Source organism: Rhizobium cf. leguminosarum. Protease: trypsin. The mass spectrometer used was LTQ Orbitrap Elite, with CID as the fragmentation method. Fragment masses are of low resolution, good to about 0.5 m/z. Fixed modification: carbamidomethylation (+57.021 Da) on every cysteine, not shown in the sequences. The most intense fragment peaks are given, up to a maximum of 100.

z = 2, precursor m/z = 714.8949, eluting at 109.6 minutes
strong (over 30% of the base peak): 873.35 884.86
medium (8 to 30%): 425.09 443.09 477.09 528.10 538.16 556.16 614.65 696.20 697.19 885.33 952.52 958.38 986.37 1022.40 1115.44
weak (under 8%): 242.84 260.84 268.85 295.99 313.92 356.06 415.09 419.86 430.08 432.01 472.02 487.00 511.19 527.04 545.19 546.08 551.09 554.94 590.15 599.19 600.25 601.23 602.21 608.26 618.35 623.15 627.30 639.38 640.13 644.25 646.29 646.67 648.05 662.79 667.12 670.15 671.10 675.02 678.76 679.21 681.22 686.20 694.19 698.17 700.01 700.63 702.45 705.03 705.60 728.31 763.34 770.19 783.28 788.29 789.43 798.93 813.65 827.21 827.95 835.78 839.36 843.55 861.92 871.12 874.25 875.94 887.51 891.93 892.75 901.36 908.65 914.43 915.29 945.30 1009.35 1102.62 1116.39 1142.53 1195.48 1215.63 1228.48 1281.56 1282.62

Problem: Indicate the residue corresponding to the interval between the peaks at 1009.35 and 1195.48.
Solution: The interval measures 186.13 and matches tryptophan (W), residue mass 186.08.

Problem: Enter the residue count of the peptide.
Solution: It contains 12 residues.

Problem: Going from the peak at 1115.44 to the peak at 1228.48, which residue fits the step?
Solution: The spacing of 113.04 matches leucine or isoleucine (L/I), whose residue mass is 113.08.

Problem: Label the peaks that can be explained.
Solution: 477.09 [y4], 590.15 [y5 +I], 873.35 [y7 +PW], 986.37 [y8 +L], 1115.44 [y9 +E], 1228.48 [y10 +L], 614.65 [y10++], 443.09 [b4], 556.16 [b5 +L], 839.36 [b7 +PW], 952.52 [b8 +I], 1009.35 [b9 +G], 1195.48 [b10 +W], 295.99 [b3-H2O], 425.09 [b4-H2O], 538.16 [b5-H2O], 415.09 [a4], 528.10 [a5], 874.25 [y7 iso1], 1116.39 [y9 iso1]

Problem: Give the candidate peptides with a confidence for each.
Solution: SLLELPWIGWSK
Estimated probability: 99%